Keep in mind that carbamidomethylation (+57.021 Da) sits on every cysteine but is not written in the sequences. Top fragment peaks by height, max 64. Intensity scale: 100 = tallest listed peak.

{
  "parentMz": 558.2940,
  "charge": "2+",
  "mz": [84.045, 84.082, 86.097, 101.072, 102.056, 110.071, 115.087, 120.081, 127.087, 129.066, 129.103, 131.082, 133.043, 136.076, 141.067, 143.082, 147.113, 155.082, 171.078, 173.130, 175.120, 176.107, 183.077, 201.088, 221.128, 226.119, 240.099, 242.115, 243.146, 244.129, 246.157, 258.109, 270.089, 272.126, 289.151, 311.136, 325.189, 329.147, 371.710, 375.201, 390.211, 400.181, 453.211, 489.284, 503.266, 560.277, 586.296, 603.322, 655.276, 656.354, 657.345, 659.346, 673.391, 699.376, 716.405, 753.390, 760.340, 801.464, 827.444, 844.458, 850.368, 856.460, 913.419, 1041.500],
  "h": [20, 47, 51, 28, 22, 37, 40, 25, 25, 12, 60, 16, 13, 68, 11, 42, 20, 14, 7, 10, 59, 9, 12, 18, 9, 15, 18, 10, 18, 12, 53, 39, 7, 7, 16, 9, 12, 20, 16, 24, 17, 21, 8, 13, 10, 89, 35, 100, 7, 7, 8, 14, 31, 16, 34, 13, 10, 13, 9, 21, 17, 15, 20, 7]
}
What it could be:
  AAEQIGK(carb)EAR, 0.90
Mods: carbamylation on K7
Formula: C45H78N16O17
Monoisotopic mass: 1114.5731 Da
Error: +0.3 ppm
Share of listed intensity explained: 42%
Backbone bonds with an ion: 7 of 9
Labelled peaks: [(84.045, "imm. E-H2O"), (86.097, "imm. L/I"), (101.072, "imm. Q"), (102.056, "imm. E"), (115.087, "a2"), (143.082, "b2"), (175.120, "y1"), (244.129, "a3"), (246.157, "y2"), (272.126, "b3"), (311.136, "internal AEQ-H2O"), (329.147, "internal AEQ"), (375.201, "y3"), (400.181, "b4"), (586.296, "y5-NH3"), (603.322, "y5"), (699.376, "y6-NH3"), (716.405, "y6"), (827.444, "y7-NH3"), (844.458, "y7")]

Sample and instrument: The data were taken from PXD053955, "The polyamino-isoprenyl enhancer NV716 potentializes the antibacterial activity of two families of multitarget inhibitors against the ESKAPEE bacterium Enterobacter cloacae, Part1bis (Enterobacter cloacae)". Origin (species): Enterobacter cloacae. Sample details: strain: ATCC 23355; material: cell lysate; extract: streptavidin enrichment of click-labelled proteins. Digestion of the proteins employed trypsin. Mass spectrometer used: Q Exactive Plus. Peaks come from MaxQuant's processed lists, in which most multiply charged fragments are given as 1+.